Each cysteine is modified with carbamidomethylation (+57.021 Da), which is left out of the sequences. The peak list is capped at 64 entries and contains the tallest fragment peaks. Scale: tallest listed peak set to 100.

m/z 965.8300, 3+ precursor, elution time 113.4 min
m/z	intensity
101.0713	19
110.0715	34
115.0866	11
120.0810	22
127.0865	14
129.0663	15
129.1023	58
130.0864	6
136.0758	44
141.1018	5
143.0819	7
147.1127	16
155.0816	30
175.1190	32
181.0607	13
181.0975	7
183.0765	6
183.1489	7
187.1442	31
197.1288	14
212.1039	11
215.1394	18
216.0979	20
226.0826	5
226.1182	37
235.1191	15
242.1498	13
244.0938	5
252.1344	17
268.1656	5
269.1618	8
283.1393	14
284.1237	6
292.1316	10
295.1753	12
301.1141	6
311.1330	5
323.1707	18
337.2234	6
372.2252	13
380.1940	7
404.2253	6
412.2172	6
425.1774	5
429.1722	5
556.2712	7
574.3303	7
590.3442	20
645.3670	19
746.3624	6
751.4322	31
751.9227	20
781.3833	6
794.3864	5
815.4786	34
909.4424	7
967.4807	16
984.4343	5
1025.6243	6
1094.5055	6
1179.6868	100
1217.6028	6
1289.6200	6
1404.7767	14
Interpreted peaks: 175.1190 y1, 404.2253 y4, 574.3303 y6, 645.3670 y7, 815.4786 y9, 1025.6243 y11, 1179.6868 y13, 590.3442 y13++, 1404.7767 y16, 751.4322 y17++, 244.0938 b3, 301.1141 b4, 429.1722 b5, 984.4343 b11, 226.0826 b3-H2O, 216.0979 a3, 226.1182 internal PGA, 242.1498 internal GIA, 252.1344 internal GPP, 268.1656 internal GPL, 283.1393 internal GQP, 284.1237 internal PGE, 323.1707 internal PPGA, 380.1940 internal QGPP, 412.2172 internal PGEK, 556.2712 internal PGEKGS, 101.0713 Q immonium
Sequences that fit:
* GDAGQPGEKGSPGAQGPPGAPGPLGIAGITGAR, 90%
Molecular formula: C123H199N39O42
Theoretical neutral mass: 2894.4635 Da
Protein match: Collagen alpha-1(III) chain (COL3A1, P02461)
Position in protein: 924-956
Order taken from the database: G1-A3, P6-S11, P12-G16, P18-A20, P21-G22, P23-L24, G25-I26, G28-I29, T30-A32

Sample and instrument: Sample: Homo sapiens. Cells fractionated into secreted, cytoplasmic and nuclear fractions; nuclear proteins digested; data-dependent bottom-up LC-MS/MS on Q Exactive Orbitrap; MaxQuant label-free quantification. Sample conditions: material: primary fibroblasts; treatment: untreated control; extract: nuclear protein fraction; method: LC-MS/MS Q Exactive, data-dependent, label-free. Digested with trypsin. The data were collected using HCD fragmentation.